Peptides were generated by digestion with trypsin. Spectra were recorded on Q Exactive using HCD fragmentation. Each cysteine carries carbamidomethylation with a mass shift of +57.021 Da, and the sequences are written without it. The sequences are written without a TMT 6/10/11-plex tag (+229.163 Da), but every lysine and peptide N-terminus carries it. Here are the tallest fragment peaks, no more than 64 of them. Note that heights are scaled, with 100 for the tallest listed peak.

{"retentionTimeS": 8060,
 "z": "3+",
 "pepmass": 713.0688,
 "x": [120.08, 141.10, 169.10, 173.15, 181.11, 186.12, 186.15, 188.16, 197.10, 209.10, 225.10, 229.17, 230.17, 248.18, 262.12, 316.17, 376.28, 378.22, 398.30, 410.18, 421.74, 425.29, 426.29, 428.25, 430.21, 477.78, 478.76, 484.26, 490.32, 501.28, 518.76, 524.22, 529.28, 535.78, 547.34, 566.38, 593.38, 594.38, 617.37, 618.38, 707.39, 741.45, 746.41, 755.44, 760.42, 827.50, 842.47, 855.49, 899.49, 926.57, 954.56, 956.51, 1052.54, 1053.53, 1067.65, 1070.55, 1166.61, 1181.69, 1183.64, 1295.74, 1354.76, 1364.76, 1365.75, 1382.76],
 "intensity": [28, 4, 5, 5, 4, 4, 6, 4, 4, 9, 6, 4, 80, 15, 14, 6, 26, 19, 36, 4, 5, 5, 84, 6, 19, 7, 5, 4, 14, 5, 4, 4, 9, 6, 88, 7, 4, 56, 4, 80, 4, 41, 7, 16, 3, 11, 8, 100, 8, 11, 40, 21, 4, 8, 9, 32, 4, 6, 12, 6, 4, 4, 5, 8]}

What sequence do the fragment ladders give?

Precursor neutral mass is 2136.185 Da (m/z 713.0688, charge state 3+).

y ladder (C-terminus first), start = water + proton (19.018):
y1 376.28: +357.26 = K(+229.16)
y2 490.32: +114.04 = N
y3 547.34: +57.02 = G
y4 618.38: +71.04 = A
y5 755.44: +137.06 = H
y6 842.47: +87.03 = S
y7 899.49: +57.02 = G
y8 956.51: +57.02 = G
y9 1070.55: +114.04 = N
y10 1183.64: +113.09 = L/I
Taking the last y ion from MH+ leaves 953.55 = a gap, left open

b series, N-terminal end first, starting from the mass of a proton (1.007):
b2 426.29: +425.28 = a gap (could be P + V, after taking off the terminal +229.16, in either order)
b4 594.38: +168.09 = a gap (could be A + P, in either order)
b5 741.45: +147.07 = F
b6 855.49: +114.04 = N
b7 954.56: +99.07 = V
b8 1067.65: +113.09 = L/I
b9 1181.69: +114.04 = N
b(n) 1295.74: +114.05 = a gap consistent with N, or G + G
b(n) 1382.76: +87.02 = S

These singly charged ions give only part of the sequence: [gap 425.28][gap 168.09]FNVLNGGSHAGNK. Leu and Ile weigh the same, so both are written L.

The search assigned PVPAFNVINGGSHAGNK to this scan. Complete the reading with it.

- [TMT6plex]-PV: calculated 425.284, observed 425.28
- PA: calculated 168.090, observed 168.09
Whole peptide: calculated 2136.185 Da, measured 2136.185.

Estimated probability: 0.99
Peak annotations:
* 855.49 = b6+
* 547.34 = y3+
* 426.29 = b2+
* 618.38 = y4+
* 230.17 = cleaved tag
* 594.38 = b4+
* 741.45 = b5+
* 954.56 = b7+
* 398.30 = a2+
* 1070.55 = y9+
* 120.08 = immonium F
* 376.28 = y1+
* 956.51 = y8+
* 378.22 = y5++
* 430.21 = internal PAFN
* 755.44 = y5+
* 490.32 = y2+
* 262.12 = internal FN
* 1183.64 = y10+
* 926.57 = a7+
* 827.50 = a6+
* 529.28 = internal PAFNV
* 1067.65 = b8+
* 209.10 = internal HA
* 899.49 = y7+
* 842.47 = y6+
* 1053.53 = y9-NH3+
* 1382.76 = b12+
* 566.38 = a4+
* 225.10 = internal SH
* 1295.74 = b11+
* 316.17 = internal PAF
* 1181.69 = b9+
* 535.78 = y9++
* 478.76 = y8++
* 421.74 = y6++
* 169.10 = internal PA
* 707.39 = parent-NH3+++
* 1052.54 = y9-H2O+
* 141.10 = internal PA-CO
* 181.11 = internal HA-CO
* 1354.76 = a12+
* 1166.61 = y10-NH3+
* 197.10 = internal SH-CO
* 1364.76 = b12-H2O+
* 760.42 = b13++